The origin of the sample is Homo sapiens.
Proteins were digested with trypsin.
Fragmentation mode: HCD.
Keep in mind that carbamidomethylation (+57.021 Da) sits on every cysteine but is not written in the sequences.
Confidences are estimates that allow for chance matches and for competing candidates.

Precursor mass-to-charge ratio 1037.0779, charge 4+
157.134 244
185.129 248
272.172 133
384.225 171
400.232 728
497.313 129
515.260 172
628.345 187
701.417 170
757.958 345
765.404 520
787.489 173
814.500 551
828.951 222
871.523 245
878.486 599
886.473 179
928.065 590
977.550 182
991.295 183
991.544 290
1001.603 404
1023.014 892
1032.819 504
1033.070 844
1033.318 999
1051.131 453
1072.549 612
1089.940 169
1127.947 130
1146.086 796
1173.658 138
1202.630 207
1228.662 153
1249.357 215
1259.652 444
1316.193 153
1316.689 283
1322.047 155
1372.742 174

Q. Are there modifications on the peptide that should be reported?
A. None.

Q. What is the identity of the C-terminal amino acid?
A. That is arginine (R).

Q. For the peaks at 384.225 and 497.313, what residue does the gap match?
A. The two peaks differ by 113.088; this matches leucine or isoleucine (L/I), residue mass 113.084.

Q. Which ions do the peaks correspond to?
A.
- y_2 +PR, 272.172
- y_3 +Q, 400.232
- y_4 +D, 515.260
- y_5 +I, 628.345
- y_6 +H, 765.404
- y_7 +I, 878.486
- y_8 +V, 977.550
- y_10 +NH, 1228.662
- y_14(2+), 828.951
- y_15(2+) +D, 886.473
- y_18(2+) +GTD, 1023.014
- y_19(2+) +V, 1072.549
- y_20(2+) +F, 1146.086
- y_21(2+) +L, 1202.630
- y_22(2+) +N, 1259.652
- y_23(2+) +I, 1316.193
- y_24(2+) +L, 1372.742
- b_2 +AI, 185.129
- b_4 +AQ, 384.225
- b_5 +L, 497.313
- b_13(2+), 701.417
- b_14(2+) +L, 757.958
- b_15(2+) +I, 814.500
- b_16(2+) +N, 871.523
- b_17(2+) +L, 928.065
- b_18(2+) +F, 1001.603
- b_19(2+) +V, 1051.131
- b_30(3+), 1089.940
- b_34(3+), 1249.357
- a_2, 157.134
- p-NH3(4+), 1032.819
- p-NH3(4+)+i, 1033.070
- p-NH3(4+)+2i, 1033.318
- y_23(2+)+i, 1316.689

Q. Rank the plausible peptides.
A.
- AIAQLNSKYGKKVLINLFVGTDDKNSVNHVIHIDQPR	99%

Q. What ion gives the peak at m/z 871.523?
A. That peak, m/z 871.523, is b_16(2+): the first 16 residues (AIAQLNSKYGKKVLIN), charge 2+.